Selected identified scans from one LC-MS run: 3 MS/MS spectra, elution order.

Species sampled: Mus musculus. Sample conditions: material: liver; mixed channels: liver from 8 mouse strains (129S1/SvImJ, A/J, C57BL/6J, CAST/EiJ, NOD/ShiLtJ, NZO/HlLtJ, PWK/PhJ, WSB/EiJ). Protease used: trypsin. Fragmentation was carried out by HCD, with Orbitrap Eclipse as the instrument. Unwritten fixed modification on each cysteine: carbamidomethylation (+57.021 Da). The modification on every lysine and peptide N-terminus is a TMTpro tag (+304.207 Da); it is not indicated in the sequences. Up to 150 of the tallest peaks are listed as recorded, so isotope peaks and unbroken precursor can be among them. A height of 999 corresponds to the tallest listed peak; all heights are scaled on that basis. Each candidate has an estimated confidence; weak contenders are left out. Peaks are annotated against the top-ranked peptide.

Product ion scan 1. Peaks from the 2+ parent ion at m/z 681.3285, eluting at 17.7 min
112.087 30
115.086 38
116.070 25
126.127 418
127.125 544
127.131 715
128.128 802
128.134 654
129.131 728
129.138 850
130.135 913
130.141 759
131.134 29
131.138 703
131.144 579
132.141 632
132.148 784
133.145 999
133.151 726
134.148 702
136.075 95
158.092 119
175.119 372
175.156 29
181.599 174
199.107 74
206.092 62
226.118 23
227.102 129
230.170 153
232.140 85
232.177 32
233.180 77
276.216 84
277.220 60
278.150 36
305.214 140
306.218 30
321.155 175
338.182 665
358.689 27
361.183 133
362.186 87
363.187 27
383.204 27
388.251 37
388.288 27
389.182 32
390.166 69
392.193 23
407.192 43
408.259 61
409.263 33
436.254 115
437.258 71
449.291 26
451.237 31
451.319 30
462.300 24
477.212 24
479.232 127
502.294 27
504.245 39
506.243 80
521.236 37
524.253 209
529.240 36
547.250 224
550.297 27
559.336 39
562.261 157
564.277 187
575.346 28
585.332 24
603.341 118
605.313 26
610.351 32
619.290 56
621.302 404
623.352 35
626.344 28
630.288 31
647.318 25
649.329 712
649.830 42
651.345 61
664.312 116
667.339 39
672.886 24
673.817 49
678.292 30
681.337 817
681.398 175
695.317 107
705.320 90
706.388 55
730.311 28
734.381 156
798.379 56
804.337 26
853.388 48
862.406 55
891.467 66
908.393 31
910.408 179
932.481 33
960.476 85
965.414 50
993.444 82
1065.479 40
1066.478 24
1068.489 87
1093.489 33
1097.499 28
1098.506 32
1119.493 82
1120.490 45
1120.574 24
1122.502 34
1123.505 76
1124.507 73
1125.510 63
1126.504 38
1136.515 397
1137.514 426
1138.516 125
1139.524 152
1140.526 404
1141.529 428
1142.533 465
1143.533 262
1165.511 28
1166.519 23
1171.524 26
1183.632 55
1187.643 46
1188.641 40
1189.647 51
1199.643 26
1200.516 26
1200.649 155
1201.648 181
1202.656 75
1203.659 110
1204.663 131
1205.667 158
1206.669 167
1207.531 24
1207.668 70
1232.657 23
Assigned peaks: 175.119 y1 +R | 338.182 y2 +Y | 564.277 y4 +PE | 695.317 y5 +M | 853.388 y7 +GT | 910.408 y8 +G | 667.339 b4 | 798.379 b5 +M | 158.092 y1-NH3 | 321.155 y2-NH3 | 547.250 y4-NH3 | 678.292 y5-NH3 | 502.294 b3-CH4SO | 603.341 b4-CH4SO | 649.329 b4-H2O | 734.381 b5-CH4SO | 960.476 b7-CH4SO | 390.166 int PEY | 112.087 Imm-R-NH3 | 136.075 Imm-Y | 305.214 intact tag | 126.127 reporter | 127.125 reporter | 127.131 reporter | 128.128 reporter | 128.134 reporter | 129.131 reporter | 129.138 reporter | 130.135 reporter | 130.141 reporter | 131.134 reporter | 131.138 reporter | 131.144 reporter | 132.141 reporter | 132.148 reporter | 133.145 reporter | 133.151 reporter | 134.148 reporter | 306.218 intact tag isotope
Best match: M(ox)GGTMPEYR
Conf.: 99%
Precursor mass error: -1.1 ppm
Matched intensity: 60%
Bond coverage: 6 of 8
Precursor neutral mass: 1360.642 Da

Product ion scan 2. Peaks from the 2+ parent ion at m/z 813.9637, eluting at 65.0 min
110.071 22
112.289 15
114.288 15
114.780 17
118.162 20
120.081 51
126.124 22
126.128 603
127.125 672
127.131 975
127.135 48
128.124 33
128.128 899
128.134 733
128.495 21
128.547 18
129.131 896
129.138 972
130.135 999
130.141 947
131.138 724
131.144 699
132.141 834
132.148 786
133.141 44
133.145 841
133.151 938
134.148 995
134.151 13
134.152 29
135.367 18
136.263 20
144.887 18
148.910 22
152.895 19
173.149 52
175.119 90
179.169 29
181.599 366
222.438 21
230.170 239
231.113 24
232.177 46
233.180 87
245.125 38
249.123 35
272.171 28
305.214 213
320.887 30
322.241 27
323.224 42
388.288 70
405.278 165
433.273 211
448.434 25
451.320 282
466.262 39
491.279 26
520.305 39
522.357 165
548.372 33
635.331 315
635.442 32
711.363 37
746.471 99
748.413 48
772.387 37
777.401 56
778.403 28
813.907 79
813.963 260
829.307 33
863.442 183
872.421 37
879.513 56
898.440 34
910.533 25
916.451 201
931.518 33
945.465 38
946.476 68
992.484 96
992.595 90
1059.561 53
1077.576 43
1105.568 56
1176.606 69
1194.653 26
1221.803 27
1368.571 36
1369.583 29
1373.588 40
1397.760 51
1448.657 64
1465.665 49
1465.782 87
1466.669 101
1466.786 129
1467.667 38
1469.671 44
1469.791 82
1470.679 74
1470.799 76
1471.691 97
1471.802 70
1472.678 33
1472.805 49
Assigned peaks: 451.320 y1 +K | 522.357 y2 +A | 635.442 y3 +L | 879.513 y5 +DE | 1194.653 y8 +VSE | 433.273 b1 +Q | 748.413 b4 +VSE | 863.442 b5 +D | 992.484 b6 +E | 1105.568 b7 +L | 1176.606 b8 +A | 746.471 y4-H2O | 1077.576 y7-H2O | 405.278 a1 | 813.963 precursor^2+ | 305.214 intact tag | 126.124 reporter | 126.128 reporter | 127.125 reporter | 127.131 reporter | 127.135 reporter | 128.124 reporter | 128.128 reporter | 128.134 reporter | 129.131 reporter | 129.138 reporter | 130.135 reporter | 130.141 reporter | 131.138 reporter | 131.144 reporter | 132.141 reporter | 132.148 reporter | 133.141 reporter | 133.145 reporter | 133.151 reporter | 134.148 reporter | 134.151 reporter | 134.152 reporter
Best match: QVSEDELAK
Conf.: 99%
Precursor mass error: +0.4 ppm
Matched intensity: 80%
Bond coverage: 6 of 8
Precursor neutral mass: 1625.913 Da

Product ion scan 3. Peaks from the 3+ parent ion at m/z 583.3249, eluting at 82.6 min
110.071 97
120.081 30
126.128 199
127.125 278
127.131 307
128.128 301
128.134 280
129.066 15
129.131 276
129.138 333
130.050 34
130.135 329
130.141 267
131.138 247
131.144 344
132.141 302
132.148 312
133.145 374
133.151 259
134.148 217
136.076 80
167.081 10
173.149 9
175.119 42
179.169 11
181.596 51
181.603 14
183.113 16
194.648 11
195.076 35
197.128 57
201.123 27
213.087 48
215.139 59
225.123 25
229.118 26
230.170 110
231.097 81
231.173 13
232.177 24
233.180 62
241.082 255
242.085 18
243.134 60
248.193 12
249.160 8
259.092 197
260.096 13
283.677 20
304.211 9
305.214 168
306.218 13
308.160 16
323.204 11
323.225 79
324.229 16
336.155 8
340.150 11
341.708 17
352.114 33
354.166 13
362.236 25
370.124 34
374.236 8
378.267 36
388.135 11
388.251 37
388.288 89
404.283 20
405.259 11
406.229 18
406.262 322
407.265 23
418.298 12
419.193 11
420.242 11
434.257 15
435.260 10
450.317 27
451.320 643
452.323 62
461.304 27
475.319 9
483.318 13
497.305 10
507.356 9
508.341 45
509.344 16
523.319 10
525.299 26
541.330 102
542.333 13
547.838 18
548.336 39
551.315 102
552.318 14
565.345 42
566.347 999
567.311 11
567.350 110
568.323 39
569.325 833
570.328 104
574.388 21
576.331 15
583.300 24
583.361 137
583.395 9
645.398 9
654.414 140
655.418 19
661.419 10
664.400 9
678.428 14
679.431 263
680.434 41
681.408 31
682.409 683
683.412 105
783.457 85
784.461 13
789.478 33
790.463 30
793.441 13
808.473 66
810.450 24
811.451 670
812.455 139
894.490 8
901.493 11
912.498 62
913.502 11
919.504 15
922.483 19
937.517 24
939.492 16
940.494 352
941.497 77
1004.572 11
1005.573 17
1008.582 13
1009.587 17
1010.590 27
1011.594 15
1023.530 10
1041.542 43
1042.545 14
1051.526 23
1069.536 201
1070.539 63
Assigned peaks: 451.320 y1 +K | 566.347 y2 +D | 283.677 y2^2+ | 679.431 y3 +L | 808.473 y4 +E | 937.517 y5 +E | 406.262 b1 +T | 569.325 b2 +Y | 682.409 b3 +L | 811.451 b4 +E | 940.494 b5 +E | 1069.536 b6 +E | 548.336 y2-H2O | 661.419 y3-H2O | 790.463 y4-H2O | 919.504 y5-H2O | 551.315 b2-H2O | 664.400 b3-H2O | 793.441 b4-H2O | 922.483 b5-H2O | 1051.526 b6-H2O | 378.267 a1 | 541.330 a2 | 654.414 a3 | 783.457 a4 | 912.498 a5 | 1041.542 a6 | 201.123 int LD-CO | 215.139 int LE-CO | 225.123 int LE-H2O | 229.118 int LD | 231.097 int EE-CO | 241.082 int EE-H2O | 243.134 int LE | 259.092 int EE | 370.124 int EEE-H2O | 388.135 int EEE | 136.076 Imm-Y | 305.214 intact tag | 126.128 reporter | 127.125 reporter | 127.131 reporter | 128.128 reporter | 128.134 reporter | 129.131 reporter | 129.138 reporter | 130.135 reporter | 130.141 reporter | 131.138 reporter | 131.144 reporter | 132.141 reporter | 132.148 reporter | 133.145 reporter | 133.151 reporter | 134.148 reporter | 242.085 int EE-H2O isotope | 260.096 int EE isotope | 306.218 intact tag isotope | 407.265 b1 isotope | 452.323 y1 isotope | 542.333 a2 isotope | 552.318 b2-H2O isotope | 567.350 y2 isotope | 570.328 b2 isotope | 655.418 a3 isotope | 680.434 y3 isotope | 683.412 b3 isotope | 784.461 a4 isotope | 812.455 b4 isotope | 913.502 a5 isotope | 941.497 b5 isotope | 1042.545 a6 isotope | 1070.539 b6 isotope
Best match: TYLEEELDK
Conf.: 99%
Precursor mass error: -0.5 ppm
Matched intensity: 86%
Bond coverage: 8 of 8
Precursor neutral mass: 1746.953 Da